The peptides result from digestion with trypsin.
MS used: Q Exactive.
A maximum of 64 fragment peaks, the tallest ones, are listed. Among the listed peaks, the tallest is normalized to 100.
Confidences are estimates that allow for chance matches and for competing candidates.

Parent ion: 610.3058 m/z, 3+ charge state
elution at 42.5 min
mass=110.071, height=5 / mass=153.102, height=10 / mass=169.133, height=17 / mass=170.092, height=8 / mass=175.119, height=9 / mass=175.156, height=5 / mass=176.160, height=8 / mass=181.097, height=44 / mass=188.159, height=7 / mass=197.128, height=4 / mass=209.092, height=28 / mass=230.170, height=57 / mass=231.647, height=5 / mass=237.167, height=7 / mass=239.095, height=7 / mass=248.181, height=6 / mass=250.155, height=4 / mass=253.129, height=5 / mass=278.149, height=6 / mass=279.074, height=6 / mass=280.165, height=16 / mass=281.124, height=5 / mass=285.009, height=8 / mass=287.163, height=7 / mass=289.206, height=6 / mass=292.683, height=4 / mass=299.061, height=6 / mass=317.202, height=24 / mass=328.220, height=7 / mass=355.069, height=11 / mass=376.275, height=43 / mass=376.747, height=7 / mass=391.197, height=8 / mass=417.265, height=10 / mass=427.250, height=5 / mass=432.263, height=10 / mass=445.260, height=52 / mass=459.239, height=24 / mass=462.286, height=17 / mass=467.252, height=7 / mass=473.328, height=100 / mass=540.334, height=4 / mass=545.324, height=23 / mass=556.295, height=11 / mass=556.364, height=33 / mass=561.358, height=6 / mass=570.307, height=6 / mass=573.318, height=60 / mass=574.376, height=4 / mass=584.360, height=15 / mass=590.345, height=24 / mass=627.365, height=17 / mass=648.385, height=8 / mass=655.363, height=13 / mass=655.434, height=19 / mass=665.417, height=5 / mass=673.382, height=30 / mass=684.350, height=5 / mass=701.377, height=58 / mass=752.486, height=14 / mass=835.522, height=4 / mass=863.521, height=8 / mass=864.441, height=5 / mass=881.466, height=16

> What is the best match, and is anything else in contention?
[TMT6plex]-SQQQPT[Phospho]PVT[Phospho]PK[TMT6plex]
Chance of being right: 0.99

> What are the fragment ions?
376.275 (y1), 473.328 (y2), 237.167 (y2²⁺), 317.202 (b1), 445.260 (b2), 573.318 (b3), 701.377 (b4), 556.364 (y3-H3PO4), 655.434 (y4-H3PO4), 328.220 (y4-H3PO4²⁺), 752.486 (y5-H3PO4), 376.747 (y5-H3PO4²⁺), 467.252 (y6-H3PO4²⁺), 427.250 (b2-H2O), 556.295 (b3-NH3), 684.350 (b4-NH3), 881.466 (b6-H3PO4), 289.206 (a1), 417.265 (a2), 545.324 (a3), 673.382 (a4), 169.133 (internal-PV-CO), 197.128 (internal-PV), 279.074 (internal-PT[Phospho]), 230.170 (tag ion)

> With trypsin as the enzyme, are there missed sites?
No missed sites.

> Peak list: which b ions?
b1, b2, b3 and b4.